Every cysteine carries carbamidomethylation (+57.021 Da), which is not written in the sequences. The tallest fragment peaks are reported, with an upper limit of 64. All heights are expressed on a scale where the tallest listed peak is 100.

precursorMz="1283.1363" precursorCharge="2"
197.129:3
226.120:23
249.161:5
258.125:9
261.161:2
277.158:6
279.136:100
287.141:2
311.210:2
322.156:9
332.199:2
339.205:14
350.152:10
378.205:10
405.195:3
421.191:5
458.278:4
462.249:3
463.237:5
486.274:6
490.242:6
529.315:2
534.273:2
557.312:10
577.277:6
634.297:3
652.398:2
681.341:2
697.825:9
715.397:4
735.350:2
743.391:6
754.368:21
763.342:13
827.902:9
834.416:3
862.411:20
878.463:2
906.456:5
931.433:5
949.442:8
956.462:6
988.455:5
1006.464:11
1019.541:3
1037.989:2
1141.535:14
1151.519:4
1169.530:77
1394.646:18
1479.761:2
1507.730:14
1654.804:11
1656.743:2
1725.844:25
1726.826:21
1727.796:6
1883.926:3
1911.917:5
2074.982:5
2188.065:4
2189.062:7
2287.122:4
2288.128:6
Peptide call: none found

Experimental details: Derived from Bombyx mori. Recorded for this sample: material: whole animal; time: egg, freshly laid (white); stage: egg. The protease here was trypsin. Instrument: Orbitrap Exploris 480, HCD.